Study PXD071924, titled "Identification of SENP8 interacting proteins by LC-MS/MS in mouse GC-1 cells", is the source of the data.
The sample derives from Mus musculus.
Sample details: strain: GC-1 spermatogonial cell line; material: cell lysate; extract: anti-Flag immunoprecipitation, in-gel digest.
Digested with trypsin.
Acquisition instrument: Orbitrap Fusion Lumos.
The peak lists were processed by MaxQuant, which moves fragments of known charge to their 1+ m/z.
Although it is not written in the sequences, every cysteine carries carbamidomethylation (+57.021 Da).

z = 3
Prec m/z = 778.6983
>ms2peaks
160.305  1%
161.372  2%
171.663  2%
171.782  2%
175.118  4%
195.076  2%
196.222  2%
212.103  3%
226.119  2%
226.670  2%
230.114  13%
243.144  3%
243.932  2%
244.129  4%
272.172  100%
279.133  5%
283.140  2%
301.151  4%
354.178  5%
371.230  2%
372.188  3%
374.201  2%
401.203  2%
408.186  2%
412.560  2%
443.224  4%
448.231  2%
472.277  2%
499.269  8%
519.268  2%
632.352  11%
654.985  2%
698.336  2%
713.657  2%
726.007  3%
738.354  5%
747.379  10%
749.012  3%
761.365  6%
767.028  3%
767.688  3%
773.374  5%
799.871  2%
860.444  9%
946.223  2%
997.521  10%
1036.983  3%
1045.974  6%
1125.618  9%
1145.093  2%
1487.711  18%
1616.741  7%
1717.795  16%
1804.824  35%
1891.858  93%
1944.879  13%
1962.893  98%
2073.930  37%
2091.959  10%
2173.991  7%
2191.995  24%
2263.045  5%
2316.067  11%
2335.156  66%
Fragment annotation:
| m/z | ion |
|---|---|
| 1962.893 | y17 |
| 1891.858 | y16 |
| 2073.930 | y18-NH3 |
| 1804.824 | y15 |
| 2191.995 | y19 |
| 1487.711 | y12 |
| 1717.795 | y14 |
| 230.114 | internal-TQ |
| 1944.879 | y17-H2O |
| 632.352 | y5 |
| 997.521 | y8 |
| 747.379 | y6 |
| 1125.618 | y9 |
| 499.269 | y8 2+ |
| 2173.991 | y19-H2O |
| 1616.741 | y13 |
| 1045.974 | y18 2+ |
| 2263.045 | y20 |
| 354.178 | b4-H2O |
| 244.129 | b3 |
| 443.224 | b5 |
| 301.151 | internal-ATQ |
| 175.118 | y1 |
| 212.103 | internal-TQ-H2O |
| 372.188 | b4 |
| 1036.983 | y18-H2O 2+ |
| 448.231 | y3 |
| 519.268 | y4 |
| 799.871 | y13-H2O 2+ |
| 226.119 | b3-H2O |
| 283.140 | internal-ATQ-H2O |
Sequences that fit:
1) AATQASSTESCDKHLDLALCR 0.99
Modified residues: only the fixed ones
Chemical formula: C93H156N30O36S2
Monoisotopic mass: 2333.0740 Da
Error: -0.4 ppm
Share of listed intensity explained: 63%
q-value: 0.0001
Protein match: Lamina-associated polypeptide 2, isoforms alpha/zeta (Tmpo, Q61033)
Residues: 550-570
Taxon: Mus musculus
Neutral mass: 2333.073 Da